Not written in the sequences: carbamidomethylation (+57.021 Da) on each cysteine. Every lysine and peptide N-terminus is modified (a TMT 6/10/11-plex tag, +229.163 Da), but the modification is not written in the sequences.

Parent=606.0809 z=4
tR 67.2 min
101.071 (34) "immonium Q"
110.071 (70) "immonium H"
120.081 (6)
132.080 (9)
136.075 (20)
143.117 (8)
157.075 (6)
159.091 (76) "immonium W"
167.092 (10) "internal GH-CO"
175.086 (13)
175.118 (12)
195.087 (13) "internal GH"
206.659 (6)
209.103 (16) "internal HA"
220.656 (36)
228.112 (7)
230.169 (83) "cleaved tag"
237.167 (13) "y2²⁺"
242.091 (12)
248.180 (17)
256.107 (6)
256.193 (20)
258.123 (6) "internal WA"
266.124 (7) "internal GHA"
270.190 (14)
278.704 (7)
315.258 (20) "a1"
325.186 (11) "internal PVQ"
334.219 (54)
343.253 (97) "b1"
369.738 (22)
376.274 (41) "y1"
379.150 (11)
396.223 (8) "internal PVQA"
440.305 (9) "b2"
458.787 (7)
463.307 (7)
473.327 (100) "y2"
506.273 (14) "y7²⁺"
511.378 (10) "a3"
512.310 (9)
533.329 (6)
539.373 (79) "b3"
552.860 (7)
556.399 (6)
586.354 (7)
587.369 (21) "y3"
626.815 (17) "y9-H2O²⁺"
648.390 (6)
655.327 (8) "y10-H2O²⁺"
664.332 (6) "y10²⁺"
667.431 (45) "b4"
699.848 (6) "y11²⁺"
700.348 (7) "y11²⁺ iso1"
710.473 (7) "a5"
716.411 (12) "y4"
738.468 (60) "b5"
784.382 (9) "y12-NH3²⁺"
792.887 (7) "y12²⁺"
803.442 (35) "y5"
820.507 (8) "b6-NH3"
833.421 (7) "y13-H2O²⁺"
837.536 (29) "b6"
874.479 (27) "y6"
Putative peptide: IPVQAVWAGW[+15.9949]GHASENPK
Match confidence: moderate, 70%
Runners-up: another sequence or form - very low, 30%
Precursor neutral mass: 2420.294 Da

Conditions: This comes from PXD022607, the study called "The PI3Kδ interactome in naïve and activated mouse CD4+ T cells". Species of origin: Mus musculus. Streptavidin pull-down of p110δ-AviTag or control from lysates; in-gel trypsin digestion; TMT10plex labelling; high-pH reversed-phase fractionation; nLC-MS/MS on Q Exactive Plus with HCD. Conditions of this sample: material: CD4+ T cell blasts; extract: streptavidin affinity purification; mixed: p110δ-AviTag vs control pull-down, unstimulated vs TCR-stimulated. The protease here was trypsin. MS2 spectra: HCD, acquired on Q Exactive Plus.